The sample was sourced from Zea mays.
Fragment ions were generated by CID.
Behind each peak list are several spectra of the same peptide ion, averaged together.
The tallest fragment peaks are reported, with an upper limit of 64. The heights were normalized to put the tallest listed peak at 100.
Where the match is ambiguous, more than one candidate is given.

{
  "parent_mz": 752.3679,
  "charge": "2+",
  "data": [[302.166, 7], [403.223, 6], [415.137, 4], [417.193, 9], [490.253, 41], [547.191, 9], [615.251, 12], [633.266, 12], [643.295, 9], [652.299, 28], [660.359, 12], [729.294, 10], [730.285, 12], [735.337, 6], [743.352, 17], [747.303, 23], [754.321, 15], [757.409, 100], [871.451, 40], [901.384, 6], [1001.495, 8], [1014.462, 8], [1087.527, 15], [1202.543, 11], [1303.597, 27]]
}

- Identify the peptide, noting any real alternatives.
  * TVTDSENPGISVER, probability 0.99

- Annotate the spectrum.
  {"302.166": "b3", "403.223": "y3", "417.193": "b4", "490.253": "y4", "615.251": "b6-H2O", "633.266": "b6", "643.295": "y12-H2O++", "652.299": "y12++", "660.359": "y6", "729.294": "b7-H2O", "730.285": "b7-NH3", "743.352": "precursor-H2O++", "747.303": "b7", "757.409": "y7", "871.451": "y8", "901.384": "b9", "1014.462": "b10", "1087.527": "y10", "1202.543": "y11", "1303.597": "y12"}

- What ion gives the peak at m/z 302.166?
  Ion b3 is the peak at m/z 302.166: the first 3 residues (TVT), charge 1+.